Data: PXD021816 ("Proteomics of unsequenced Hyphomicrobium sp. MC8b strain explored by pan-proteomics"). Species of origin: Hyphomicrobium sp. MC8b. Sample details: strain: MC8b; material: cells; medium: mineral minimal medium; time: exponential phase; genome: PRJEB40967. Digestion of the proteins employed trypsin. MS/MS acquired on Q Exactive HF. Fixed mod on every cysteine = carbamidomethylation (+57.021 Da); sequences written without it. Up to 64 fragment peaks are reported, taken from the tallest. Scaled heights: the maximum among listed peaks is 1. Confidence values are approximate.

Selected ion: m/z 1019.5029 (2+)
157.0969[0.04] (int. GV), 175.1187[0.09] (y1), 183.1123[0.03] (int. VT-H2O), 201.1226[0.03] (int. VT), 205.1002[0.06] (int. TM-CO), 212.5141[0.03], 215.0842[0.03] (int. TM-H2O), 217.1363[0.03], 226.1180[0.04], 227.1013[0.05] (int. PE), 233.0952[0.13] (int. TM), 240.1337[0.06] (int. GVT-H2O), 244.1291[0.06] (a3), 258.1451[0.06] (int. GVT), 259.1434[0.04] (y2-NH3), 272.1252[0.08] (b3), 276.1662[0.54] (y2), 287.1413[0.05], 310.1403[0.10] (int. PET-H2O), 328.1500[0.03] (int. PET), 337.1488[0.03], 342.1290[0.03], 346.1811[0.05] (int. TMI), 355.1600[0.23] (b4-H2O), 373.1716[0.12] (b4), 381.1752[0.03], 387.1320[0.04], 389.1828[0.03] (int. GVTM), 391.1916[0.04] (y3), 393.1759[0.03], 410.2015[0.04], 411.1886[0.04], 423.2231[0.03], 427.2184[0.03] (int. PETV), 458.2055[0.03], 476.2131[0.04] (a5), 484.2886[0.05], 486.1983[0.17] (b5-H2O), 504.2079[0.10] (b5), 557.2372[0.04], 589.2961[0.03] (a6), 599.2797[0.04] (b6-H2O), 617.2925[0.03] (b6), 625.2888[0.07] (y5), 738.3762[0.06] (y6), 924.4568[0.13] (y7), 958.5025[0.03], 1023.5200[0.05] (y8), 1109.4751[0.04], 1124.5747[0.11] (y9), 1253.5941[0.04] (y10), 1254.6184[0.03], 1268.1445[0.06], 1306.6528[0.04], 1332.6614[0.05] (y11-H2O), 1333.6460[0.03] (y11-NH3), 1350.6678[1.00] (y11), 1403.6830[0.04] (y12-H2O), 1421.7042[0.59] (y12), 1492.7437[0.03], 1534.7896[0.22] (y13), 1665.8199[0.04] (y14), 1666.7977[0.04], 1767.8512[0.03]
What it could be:
* DGVTMIAPETVWLSFDTR (confidence 0.99)
Chemical formula: C91H140N22O29S | Explained intensity: 85%